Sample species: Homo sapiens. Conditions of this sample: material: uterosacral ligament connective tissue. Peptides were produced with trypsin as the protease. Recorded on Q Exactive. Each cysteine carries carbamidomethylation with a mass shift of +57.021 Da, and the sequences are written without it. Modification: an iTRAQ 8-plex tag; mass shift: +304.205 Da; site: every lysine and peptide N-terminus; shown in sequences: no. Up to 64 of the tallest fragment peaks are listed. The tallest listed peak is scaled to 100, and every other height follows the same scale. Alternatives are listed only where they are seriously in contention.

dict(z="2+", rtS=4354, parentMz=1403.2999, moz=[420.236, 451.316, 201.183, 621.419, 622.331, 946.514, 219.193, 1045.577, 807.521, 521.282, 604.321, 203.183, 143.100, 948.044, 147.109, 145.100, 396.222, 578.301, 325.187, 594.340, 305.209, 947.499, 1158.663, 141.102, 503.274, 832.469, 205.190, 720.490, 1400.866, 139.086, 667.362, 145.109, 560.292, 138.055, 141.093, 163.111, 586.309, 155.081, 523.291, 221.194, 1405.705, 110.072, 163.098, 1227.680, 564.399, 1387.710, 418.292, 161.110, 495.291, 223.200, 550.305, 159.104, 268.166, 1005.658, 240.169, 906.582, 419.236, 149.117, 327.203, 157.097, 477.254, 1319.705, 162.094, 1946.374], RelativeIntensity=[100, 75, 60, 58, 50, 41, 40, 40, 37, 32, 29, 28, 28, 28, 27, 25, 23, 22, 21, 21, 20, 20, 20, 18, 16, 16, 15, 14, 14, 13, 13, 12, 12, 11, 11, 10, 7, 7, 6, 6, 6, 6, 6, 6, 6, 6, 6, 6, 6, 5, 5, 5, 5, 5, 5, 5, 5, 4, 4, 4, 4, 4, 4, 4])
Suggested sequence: DTTPLNVLCSPGIQVVSVGIK
Assignment confidence: near certain
Modified residues: only the fixed ones
Formula: C110[13C]14H213N31[15N]2O37S
Theoretical neutral mass: 2804.5931 Da
Mass error: -2.8 ppm
Share of listed intensity explained: 58%
Source protein: Collagen alpha-1(VI) chain (COL6A1, P12109)
Measured neutral mass: 2804.585 Da
Order taken from the database: P4-L5, C9-S10, P11-Q14
Peak identities: y1 451.316; y2 564.399; y3 621.419; y4 720.490; y5 807.521; y6 906.582; y7 1005.658; y11 1400.866; b1 420.236; b2 521.282; b3 622.331; b5 832.469; b6 946.514; b7 1045.577; b8 1158.663; b10 1405.705; b2-H2O 503.274; b3-H2O 604.321; b10-H2O 1387.710; a3 594.340; int(PG) 155.081; int(VG) 157.097; int(PGI) 268.166; int(PLN) 325.187; int(LNV) 327.203; int(PGIQ) 396.222; int(PGIQV) 495.291; intact tag 305.209